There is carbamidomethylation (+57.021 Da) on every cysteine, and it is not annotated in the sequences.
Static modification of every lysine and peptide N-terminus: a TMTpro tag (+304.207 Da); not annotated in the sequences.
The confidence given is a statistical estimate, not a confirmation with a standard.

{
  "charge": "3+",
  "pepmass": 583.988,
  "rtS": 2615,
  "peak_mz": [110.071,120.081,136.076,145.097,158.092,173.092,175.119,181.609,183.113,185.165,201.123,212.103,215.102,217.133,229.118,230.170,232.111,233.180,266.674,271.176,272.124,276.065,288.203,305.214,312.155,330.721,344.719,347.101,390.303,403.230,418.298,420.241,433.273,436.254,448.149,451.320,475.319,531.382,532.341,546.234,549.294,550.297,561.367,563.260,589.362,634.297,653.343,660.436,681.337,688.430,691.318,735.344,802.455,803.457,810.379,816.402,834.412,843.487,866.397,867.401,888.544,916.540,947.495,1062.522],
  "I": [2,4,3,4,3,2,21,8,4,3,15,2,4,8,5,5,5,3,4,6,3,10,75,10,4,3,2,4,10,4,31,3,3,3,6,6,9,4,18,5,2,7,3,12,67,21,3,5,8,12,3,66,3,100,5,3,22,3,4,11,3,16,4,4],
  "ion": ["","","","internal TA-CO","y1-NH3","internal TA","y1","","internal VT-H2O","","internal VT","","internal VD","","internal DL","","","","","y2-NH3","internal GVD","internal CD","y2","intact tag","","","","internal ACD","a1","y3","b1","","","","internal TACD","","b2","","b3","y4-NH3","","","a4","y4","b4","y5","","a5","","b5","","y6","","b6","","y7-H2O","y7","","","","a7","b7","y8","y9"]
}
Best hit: IGGGVDLVTACDIR
Conf.: 0.99
PTMs: only the fixed ones | Bonds covered: 13 of 13 | From protein: Delta(3,5)-Delta(2,4)-dienoyl-CoA isomerase, mitochondrial (ECH1, Q13011)

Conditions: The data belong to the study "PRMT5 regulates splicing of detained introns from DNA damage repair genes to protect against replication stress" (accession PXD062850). organism=Homo sapiens. Conditions of this sample: material: Merkel cell carcinoma cells. Proteins were subjected to digestion with trypsin. Note that the data were acquired on Orbitrap Eclipse with HCD fragmentation.